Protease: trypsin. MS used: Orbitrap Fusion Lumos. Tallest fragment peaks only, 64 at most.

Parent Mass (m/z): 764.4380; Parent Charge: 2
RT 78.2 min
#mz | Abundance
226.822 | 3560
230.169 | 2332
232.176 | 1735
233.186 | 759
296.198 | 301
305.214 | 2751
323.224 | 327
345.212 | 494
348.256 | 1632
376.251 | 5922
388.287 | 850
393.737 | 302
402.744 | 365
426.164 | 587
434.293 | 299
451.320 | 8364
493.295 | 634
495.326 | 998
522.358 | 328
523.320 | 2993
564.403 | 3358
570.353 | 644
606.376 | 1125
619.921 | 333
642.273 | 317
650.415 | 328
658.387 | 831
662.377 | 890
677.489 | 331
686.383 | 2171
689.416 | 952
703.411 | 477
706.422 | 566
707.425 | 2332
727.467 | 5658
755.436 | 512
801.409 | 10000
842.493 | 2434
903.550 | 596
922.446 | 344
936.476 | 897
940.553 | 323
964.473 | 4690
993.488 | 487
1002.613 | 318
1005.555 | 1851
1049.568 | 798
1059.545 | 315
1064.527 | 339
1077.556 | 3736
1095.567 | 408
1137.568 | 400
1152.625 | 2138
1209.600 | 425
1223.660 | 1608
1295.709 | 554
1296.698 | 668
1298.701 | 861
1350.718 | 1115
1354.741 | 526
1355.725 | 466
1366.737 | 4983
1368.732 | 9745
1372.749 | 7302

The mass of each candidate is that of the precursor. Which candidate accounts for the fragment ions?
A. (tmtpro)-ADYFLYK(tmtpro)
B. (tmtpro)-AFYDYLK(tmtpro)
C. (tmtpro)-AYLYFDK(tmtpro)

B
Matched b and y ions by option: 6 for A, 12 for B and 4 for C.

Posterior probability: 99%
Annotation:
mz,ion
305.214,cleaved tag
348.256,a1
376.251,b1
426.164,FYD internal
434.293,y1-NH3
451.320,y1
495.326,a2
523.320,b2
564.403,y2
658.387,a3
686.383,b3
727.467,y3
755.436,prec-H2O++
801.409,b4
842.493,y4
936.476,a5
964.473,b5
1005.555,y5
1049.568,a6
1059.545,b6-H2O
1077.556,b6
1152.625,y6